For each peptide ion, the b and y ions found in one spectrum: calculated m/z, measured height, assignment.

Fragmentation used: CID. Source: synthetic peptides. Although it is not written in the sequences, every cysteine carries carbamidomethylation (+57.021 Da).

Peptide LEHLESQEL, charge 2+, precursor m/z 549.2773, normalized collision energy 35
243.1339  202 [b(2)]
247.1421  1 [b(4)++]
261.1445  85 [y(2)]
311.6634  1 [b(5)++]
355.1794  9 [b(6)++]
380.1928  39 [b(3)]
389.2031  25 [y(3)]
419.2087  69 [b(7)++]
428.2140  21 [y(7)++]
476.2351  220 [y(4)]
483.7300  999 [b(8)++]
492.7353  62 [y(8)++]
493.2769  78 [b(4)]
605.2777  28 [y(5)]
622.3195  269 [b(5)]
709.3515  96 [b(6)]
718.3618  24 [y(6)]
837.4101  386 [b(7)]
855.4207  15 [y(7)]
966.4527  286 [b(8)]
984.4633  12 [y(8)]

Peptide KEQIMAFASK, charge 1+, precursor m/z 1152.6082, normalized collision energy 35
386.2034  12 [b(3)]
452.2504  36 [y(4)]
499.2875  33 [b(4)]
523.2875  91 [y(5)]
630.3279  124 [b(5)]
654.3279  235 [y(6)]
701.3651  262 [b(6)]
767.4120  130 [y(7)]
848.4335  721 [b(7)]
895.4706  245 [y(8)]
919.4706  999 [b(8)]
1006.5026  732 [b(9)]
1024.5132  656 [y(9)]

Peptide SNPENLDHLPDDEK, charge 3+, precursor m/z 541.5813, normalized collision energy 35
196.0948  1 [y(3)++]
202.0822  999 [b(2)]
253.6083  7 [y(4)++]
276.1554  193 [y(2)]
299.1350  12 [b(3)]
302.1347  20 [y(5)++]
358.6767  12 [y(6)++]
391.1823  33 [y(3)]
427.2061  74 [y(7)++]
428.1776  37 [b(4)]
454.1989  16 [b(8)++]
484.7196  114 [y(8)++]
506.2093  25 [y(4)]
510.7409  52 [b(9)++]
542.2205  1 [b(5)]
559.2673  5 [b(10)++]
598.2831  141 [y(10)++]
603.2620  189 [y(5)]
616.7808  12 [b(11)++]
655.3046  34 [b(6)]
662.8044  88 [y(11)++]
674.2942  142 [b(12)++]
716.3461  30 [y(6)]
738.8155  17 [b(13)++]
768.3522  26 [y(13)++]
770.3315  14 [b(7)]
853.4050  37 [y(7)]
907.3904  4 [b(8)]
968.4319  6 [y(8)]
1020.4745  5 [b(9)]
1081.5160  1 [y(9)]
1195.5590  3 [y(10)]
1347.5812  1 [b(12)]

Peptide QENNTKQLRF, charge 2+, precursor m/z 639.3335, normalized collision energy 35
258.1085  25 [b(2)]
322.1874  191 [y(2)]
346.2161  7 [y(5)++]
358.1721  4 [b(6)++]
372.1514  12 [b(3)]
396.7400  20 [y(6)++]
422.2014  5 [b(7)++]
435.2714  300 [y(3)]
453.7614  19 [y(7)++]
478.7434  2 [b(8)++]
486.1943  35 [b(4)]
510.7829  506 [y(8)++]
556.7940  999 [b(9)++]
563.3300  358 [y(4)]
575.3042  280 [y(9)++]
587.2420  52 [b(5)]
691.4250  208 [y(5)]
715.3369  17 [b(6)]
792.4727  136 [y(6)]
843.3955  19 [b(7)]
906.5156  52 [y(7)]
956.4796  64 [b(8)]
1020.5585  90 [y(8)]
1112.5807  44 [b(9)]

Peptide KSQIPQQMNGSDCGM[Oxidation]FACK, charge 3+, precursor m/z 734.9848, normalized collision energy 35
216.1343  13 [b(2)]
229.1421  1 [b(4)++]
307.1435  76 [y(2)]
344.1928  19 [b(3)]
365.1566  9 [y(6)++]
378.1806  58 [y(3)]
405.7271  25 [b(7)++]
445.1719  39 [y(7)++]
457.2769  440 [b(4)]
471.2473  49 [b(8)++]
525.2490  85 [y(4)]
528.2687  68 [b(9)++]
546.2014  39 [y(9)++]
554.3297  22 [b(5)]
556.7795  40 [b(10)++]
574.7121  77 [y(10)++]
600.2955  63 [b(11)++]
631.7336  44 [y(11)++]
657.8090  45 [b(12)++]
672.2844  39 [y(5)]
682.3882  75 [b(6)]
697.2538  67 [y(12)++]
729.3058  39 [y(6)]
761.2831  29 [y(13)++]
766.3350  8 [b(14)++]
810.4468  57 [b(7)]
825.3124  15 [y(14)++]
839.8527  68 [b(15)++]
873.8387  999 [y(15)++]
889.3365  87 [y(7)]
913.3870  56 [b(16)++]
930.3808  41 [y(16)++]
941.4873  70 [b(8)]
948.9055  105 [b(17)++]
994.4101  4 [y(17)++]
1004.3635  88 [y(8)]
1028.9208  122 [b(18)++]
1055.5303  45 [b(9)]
1091.3955  30 [y(9)]
1112.5518  17 [b(10)]
1148.4169  44 [y(10)]
1199.5837  13 [b(11)]
1262.4598  50 [y(11)]
1314.6107  13 [b(12)]
1393.5004  9 [y(12)]
1531.6628  1 [b(14)]

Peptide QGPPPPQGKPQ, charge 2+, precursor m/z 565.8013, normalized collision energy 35
186.0873  4 [b(2)]
244.1292  209 [y(2)]
279.1557  1 [y(5)++]
283.1401  22 [b(3)]
327.6821  2 [y(6)++]
372.2242  30 [y(3)]
376.2085  37 [y(7)++]
380.1928  19 [b(4)]
424.7349  43 [y(8)++]
429.2456  80 [y(4)]
444.2403  6 [b(9)++]
473.2613  674 [y(9)++]
477.2456  6 [b(5)]
492.7667  32 [b(10)++]
501.7720  22 [y(10)++]
557.3042  999 [y(5)]
574.2984  8 [b(6)]
654.3569  75 [y(6)]
702.3569  53 [b(7)]
751.4097  140 [y(7)]
759.3784  9 [b(8)]
848.4625  73 [y(8)]
887.4734  43 [b(9)]
945.5153  28 [y(9)]
984.5261  4 [b(10)]
1002.5367  10 [y(10)]

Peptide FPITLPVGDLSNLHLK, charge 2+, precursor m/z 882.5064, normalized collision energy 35
260.1969  2 [y(2)]
358.2125  21 [b(3)]
397.2558  20 [y(3)]
459.2602  38 [b(4)]
470.2665  2 [y(8)++]
498.7773  2 [y(9)++]
510.3398  11 [y(4)]
548.3115  2 [y(10)++]
572.3442  138 [b(5)]
596.8379  84 [y(11)++]
624.3828  12 [y(5)]
653.3799  28 [y(12)++]
669.3970  4 [b(6)]
703.9037  45 [y(13)++]
711.4148  25 [y(6)]
752.9116  62 [b(14)++]
760.4457  29 [y(14)++]
768.4655  25 [b(7)]
808.9722  42 [y(15)++]
809.4536  116 [b(15)++]
824.4988  78 [y(7)]
825.4869  39 [b(8)]
939.5258  20 [y(8)]
940.5139  56 [b(9)]
996.5472  87 [y(9)]
1053.5979  6 [b(10)]
1095.6157  26 [y(10)]
1140.6299  2 [b(11)]
1192.6685  999 [y(11)]
1254.6729  3 [b(12)]
1305.7526  68 [y(12)]
1367.7570  15 [b(13)]
1406.8002  87 [y(13)]
1504.8158  15 [b(14)]
1519.8843  19 [y(14)]
1616.9370  1 [y(15)]
1617.8999  5 [b(15)]

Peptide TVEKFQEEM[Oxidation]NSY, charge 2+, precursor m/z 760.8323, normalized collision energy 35
269.1132  46 [y(2)]
330.1660  57 [b(3)]
367.1976  6 [b(6)++]
383.1561  52 [y(3)]
458.2609  79 [b(4)]
496.2402  12 [b(8)++]
530.1915  140 [y(4)]
569.7579  15 [b(9)++]
596.2530  11 [y(9)++]
605.3293  149 [b(5)]
626.7794  97 [b(10)++]
659.2341  204 [y(5)]
660.7743  198 [y(10)++]
670.2953  999 [b(11)++]
710.3085  12 [y(11)++]
733.3879  555 [b(6)]
788.2767  202 [y(6)]
862.4305  399 [b(7)]
916.3353  95 [y(7)]
991.4731  227 [b(8)]
1063.4037  166 [y(8)]
1138.5085  189 [b(9)]
1191.4987  77 [y(9)]
1252.5514  86 [b(10)]
1320.5413  134 [y(10)]
1339.5835  12 [b(11)]
1419.6096  1 [y(11)]

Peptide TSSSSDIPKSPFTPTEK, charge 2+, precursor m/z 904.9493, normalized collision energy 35
276.1190  3 [b(3)]
276.1554  3 [y(2)]
363.1510  3 [b(4)]
377.2031  24 [y(3)]
450.1831  10 [b(5)]
452.2245  3 [b(9)++]
474.2558  172 [y(4)]
544.2669  5 [b(11)++]
565.2100  97 [b(6)]
566.3058  55 [y(10)++]
575.3035  47 [y(5)]
622.8479  37 [y(11)++]
668.3250  2 [b(13)++]
678.2941  97 [b(7)]
680.3614  16 [y(12)++]
722.3719  29 [y(6)]
723.8774  23 [y(13)++]
767.3934  42 [y(14)++]
775.3469  13 [b(8)]
810.9094  43 [y(15)++]
819.4247  239 [y(7)]
831.8965  16 [b(16)++]
906.4567  1 [y(8)]
990.4738  92 [b(10)]
1034.5516  28 [y(9)]
1087.5266  7 [b(11)]
1131.6045  999 [y(10)]
1234.5950  24 [b(12)]
1244.6885  130 [y(11)]
1335.6427  87 [b(13)]
1359.7155  24 [y(12)]
1432.6954  1 [b(14)]
1446.7474  21 [y(13)]
1533.7432  6 [b(15)]
1533.7795  6 [y(14)]
1662.7858  9 [b(16)]
1707.8436  1 [y(16)]